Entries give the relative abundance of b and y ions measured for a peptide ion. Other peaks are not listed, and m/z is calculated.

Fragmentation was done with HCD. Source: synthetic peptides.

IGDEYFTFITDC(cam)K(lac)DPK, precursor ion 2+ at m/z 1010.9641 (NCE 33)
147.113 122 y1
171.113 101 b2
244.166 999 y2
286.140 432 b3
359.193 121 y3
415.182 220 b4
559.309 131 y4
578.246 138 b5
725.314 53 b6
826.362 29 b7
973.430 69 b8
1086.514 32 b9

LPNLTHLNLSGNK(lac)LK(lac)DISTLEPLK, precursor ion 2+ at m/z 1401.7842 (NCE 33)
147.113 228 y1
211.144 197 b2
260.197 149 y2
325.187 253 b3
357.250 999 y3
438.271 83 b4
486.292 159 y4
539.319 62 b5
599.376 67 y5
676.378 246 b6
700.424 100 y6
737.904 65 b13^2
787.456 212 y7
789.462 203 b7
900.540 179 y8
903.505 160 b8
952.018 77 b16^2
1015.567 101 y9
1016.589 237 b9
1103.621 72 b10
1160.642 29 b11
1215.683 88 y10
1274.685 65 b12
1328.767 37 y11
1474.801 79 b13
1587.885 70 b14
1642.926 23 y13
1699.948 40 y14
1786.980 49 y15
1788.001 126 b15
1903.028 39 b16

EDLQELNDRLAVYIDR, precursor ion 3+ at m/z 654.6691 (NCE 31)
175.119 999 y1
245.077 144 b2
283.650 44 y4^2
358.161 414 b3
403.230 56 y3
503.296 112 y8^2
557.262 52 b9^2
560.809 119 y9^2
566.293 62 y4
613.804 44 b10^2
617.831 241 y10^2
649.323 186 b11^2
665.362 114 y5
674.373 290 y11^2
736.399 117 y6
738.894 454 y12^2
802.923 320 y13^2
842.389 19 b7
859.465 189 y14^2
916.979 166 y15^2

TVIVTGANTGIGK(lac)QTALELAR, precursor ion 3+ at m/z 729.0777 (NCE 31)
175.119 648 y1
201.123 999 b2
246.156 229 y2
301.187 58 y5^2
314.207 421 b3
359.240 280 y3
413.276 196 b4
488.283 303 y4
514.324 68 b5
551.317 67 y9^2
571.345 18 b6
601.367 174 y5
664.880 92 y12^2
672.404 330 y6
715.404 310 y13^2
757.415 31 b15^2
773.452 491 y7
836.455 8 y16^2
886.979 68 y17^2
901.510 495 y8
914.494 30 b10
1101.626 76 y9
1158.648 410 y10
1271.732 81 y11
1328.753 31 y12
1412.774 32 b14

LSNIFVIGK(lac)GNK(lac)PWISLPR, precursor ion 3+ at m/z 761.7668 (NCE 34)
175.119 53 y1
201.123 32 b2
272.172 175 y2
315.166 211 b3
385.256 57 y3
428.250 64 b4
434.756 76 y7^2
472.288 300 y4
534.814 25 y8^2
575.319 46 b5
585.372 177 y5
674.387 60 b6
720.404 11 y11^2
748.915 6 y12^2
771.451 146 y6
787.471 23 b7
805.457 8 y13^2
844.493 7 b8
868.504 999 y7
906.506 7 b15^2
1044.609 12 b9
1068.620 63 y8
1101.630 10 b10
1182.663 42 y9
1215.673 9 b11
1239.684 180 y10
1415.789 10 b12
1439.801 10 y11
1496.822 46 y12
1609.906 10 y13

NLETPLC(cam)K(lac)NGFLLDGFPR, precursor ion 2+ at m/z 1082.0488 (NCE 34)
175.119 391 y1
228.134 528 b2
272.172 210 y2
357.177 320 b3
419.240 93 y3
458.225 83 b4
476.262 999 y4
591.289 533 y5
704.373 208 y6
817.457 212 y7
964.525 82 y8
1021.547 183 y9
1135.589 353 y10
1335.706 174 y11
1495.736 97 y12

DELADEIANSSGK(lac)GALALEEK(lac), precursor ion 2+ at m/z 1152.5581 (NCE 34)
245.077 999 b2
358.161 512 b3
429.198 436 b4
477.219 316 y3
544.225 171 b5
590.303 582 y4
661.340 582 y5
673.268 256 b6
774.424 153 y6
902.483 522 y8
1102.599 135 y9
1159.620 128 y10
1246.652 327 y11
1333.685 220 y12
1447.728 433 y13
1518.765 439 y14
1631.849 212 y15